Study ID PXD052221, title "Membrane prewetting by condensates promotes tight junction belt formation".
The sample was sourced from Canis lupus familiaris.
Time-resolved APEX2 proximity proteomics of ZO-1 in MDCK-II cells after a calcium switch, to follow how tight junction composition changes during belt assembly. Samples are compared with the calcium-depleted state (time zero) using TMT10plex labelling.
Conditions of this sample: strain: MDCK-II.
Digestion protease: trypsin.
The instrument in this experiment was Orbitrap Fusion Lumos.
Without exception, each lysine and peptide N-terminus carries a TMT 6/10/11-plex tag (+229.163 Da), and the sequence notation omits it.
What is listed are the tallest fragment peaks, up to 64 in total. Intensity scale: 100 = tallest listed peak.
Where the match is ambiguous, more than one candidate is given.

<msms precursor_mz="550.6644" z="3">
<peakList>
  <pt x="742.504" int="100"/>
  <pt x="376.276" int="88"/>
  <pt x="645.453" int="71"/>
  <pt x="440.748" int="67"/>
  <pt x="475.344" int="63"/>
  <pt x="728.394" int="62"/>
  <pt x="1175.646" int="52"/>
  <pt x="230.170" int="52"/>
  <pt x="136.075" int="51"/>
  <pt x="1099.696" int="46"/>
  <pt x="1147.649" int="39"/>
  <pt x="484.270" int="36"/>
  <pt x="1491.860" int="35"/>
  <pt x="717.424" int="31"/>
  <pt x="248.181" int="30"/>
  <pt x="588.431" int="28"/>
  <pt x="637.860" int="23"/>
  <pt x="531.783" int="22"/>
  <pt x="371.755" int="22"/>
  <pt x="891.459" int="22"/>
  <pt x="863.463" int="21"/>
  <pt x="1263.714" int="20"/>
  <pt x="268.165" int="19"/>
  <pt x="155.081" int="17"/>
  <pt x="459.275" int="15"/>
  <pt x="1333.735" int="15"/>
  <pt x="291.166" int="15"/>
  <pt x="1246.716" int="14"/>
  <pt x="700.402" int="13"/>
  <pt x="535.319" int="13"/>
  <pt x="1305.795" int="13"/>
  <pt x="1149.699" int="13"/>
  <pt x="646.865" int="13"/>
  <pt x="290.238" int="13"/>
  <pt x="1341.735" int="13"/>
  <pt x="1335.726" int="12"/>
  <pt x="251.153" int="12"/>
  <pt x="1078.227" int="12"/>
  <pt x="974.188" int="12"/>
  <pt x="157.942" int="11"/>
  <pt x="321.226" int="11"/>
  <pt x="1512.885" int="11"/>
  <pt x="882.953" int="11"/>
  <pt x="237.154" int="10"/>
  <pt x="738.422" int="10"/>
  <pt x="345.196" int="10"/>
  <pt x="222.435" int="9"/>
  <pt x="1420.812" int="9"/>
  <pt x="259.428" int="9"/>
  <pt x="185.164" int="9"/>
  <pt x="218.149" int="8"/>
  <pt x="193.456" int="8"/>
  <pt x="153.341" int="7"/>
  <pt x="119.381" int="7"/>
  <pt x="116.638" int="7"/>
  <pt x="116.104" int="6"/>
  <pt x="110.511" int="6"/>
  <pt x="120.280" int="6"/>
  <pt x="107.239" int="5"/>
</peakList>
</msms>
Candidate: DRPFYPGLVK
Confidence: near certain, 99%
Modifications: only the fixed ones | Chemical formula: C73[13C]8H126N16[15N]2O18 | Calculated monoisotopic mass: 1648.9707 Da | Bonds covered: 7 of 9 | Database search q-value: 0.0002 | Precursor neutral mass: 1648.971 Da
Fragment annotation:
ion	m/z
Imm-Y	136.075
internal-PG	155.081
whole tag	230.170
b2++	251.153
internal-PGL	268.165
b3-NH3++	291.166
b1	345.196
y5++	371.755
y1	376.276
y2	475.344
b2-NH3	484.270
b7++	531.783
y3	588.431
b9++	637.860
y4	645.453
b4-NH3	728.394
y5	742.504
b5-NH3	891.459
a8	1147.649
y8	1149.699
b8	1175.646
y9	1305.795